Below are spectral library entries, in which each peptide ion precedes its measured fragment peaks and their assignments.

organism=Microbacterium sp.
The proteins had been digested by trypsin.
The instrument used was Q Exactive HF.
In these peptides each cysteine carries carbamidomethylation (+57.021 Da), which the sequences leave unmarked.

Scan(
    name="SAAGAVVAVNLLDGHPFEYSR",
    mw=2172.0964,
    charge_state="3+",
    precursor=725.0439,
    mz_values=[155.082,159.076,159.090,171.113,171.149,173.091,175.119,185.092,197.129,200.103,213.690,220.108,228.135,230.113,237.135,262.151,269.125,270.183,285.155,287.132,299.172,327.203,340.161,358.172,398.240,497.305,569.192,584.355,626.351,798.375,992.460,1107.484,1220.576,1447.694,1617.809],
    intensity_values=[12,86,14,13,12,11,49,16,12,11,10,11,14,15,29,16,42,16,18,11,11,12,41,35,31,10,10,13,10,100,63,51,34,29,11],
    label=["","b2","","internal AV","","","y1","","","internal AAG","","","internal NL","b3","","y2","b4-H2O","internal AVV","internal AVN","b4","internal AGAV","internal VNL","b5-H2O","b5","internal AVNL","","","","","y6","y8","y9","y10","y12","y14"]
)
Conf.: high